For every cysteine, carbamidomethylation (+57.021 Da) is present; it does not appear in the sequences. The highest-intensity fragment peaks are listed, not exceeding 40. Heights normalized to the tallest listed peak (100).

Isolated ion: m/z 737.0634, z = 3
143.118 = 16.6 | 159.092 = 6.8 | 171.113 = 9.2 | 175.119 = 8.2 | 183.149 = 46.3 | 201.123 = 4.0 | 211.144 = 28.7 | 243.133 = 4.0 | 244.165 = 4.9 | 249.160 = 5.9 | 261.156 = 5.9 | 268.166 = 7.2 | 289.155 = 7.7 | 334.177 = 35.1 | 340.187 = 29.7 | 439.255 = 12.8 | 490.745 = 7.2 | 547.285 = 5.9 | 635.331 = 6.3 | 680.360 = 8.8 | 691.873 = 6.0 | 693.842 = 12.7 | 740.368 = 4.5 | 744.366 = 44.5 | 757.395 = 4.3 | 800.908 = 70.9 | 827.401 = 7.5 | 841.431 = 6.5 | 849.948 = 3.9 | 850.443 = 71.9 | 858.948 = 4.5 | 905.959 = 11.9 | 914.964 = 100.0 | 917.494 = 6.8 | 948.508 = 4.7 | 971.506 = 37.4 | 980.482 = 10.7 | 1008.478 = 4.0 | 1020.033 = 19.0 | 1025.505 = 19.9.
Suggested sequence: GLPLEVITN[-17.0265]GFQISPEEARR
Certainty: very weak
Alternative assignments: GLPLEVITNGFQ[-17.0265]ISPEEARR, very weak
Identified fragments (top candidate):
  143.12 a(2)
  171.11 b(2)
  175.12 y(1)
  183.15 LP-CO internal
  201.12 IS internal
  211.14 LP internal
  243.13 LE internal
  268.17 b(3)
  340.19 PLE internal
  439.26 PLEV internal
  680.36 y(18)³⁺
  693.84 y(12)²⁺
  740.37 y(6)-NH3
  744.37 y(13)²⁺
  757.40 y(6)
  800.91 y(14)²⁺
  827.40 y(7)-NH3
  841.43 y(15)-H2O²⁺
  850.44 y(15)²⁺
  905.96 y(16)-H2O²⁺
  914.96 y(16)²⁺
  971.51 y(17)²⁺
  1020.03 y(18)²⁺

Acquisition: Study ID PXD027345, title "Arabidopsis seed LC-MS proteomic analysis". Source organism: Arabidopsis thaliana. The study follows total protein levels in Arabidopsis seeds at five physiological stages of germination: dry seed and 6, 26, 48 and 72 hours after imbibition, each in three biological replicates. The proteome was compared with total and polysome-associated mRNA from the same extracts to test whether changes in polysome association precede changes in protein abundance. The sample: strain: Columbia-0; material: germinating seeds; genotype: wild type; extract: total protein, chloroform/methanol precipitation, tryptic digest. The peptides come from proteins digested with trypsin. Instrument and fragmentation method: Q Exactive HF, HCD.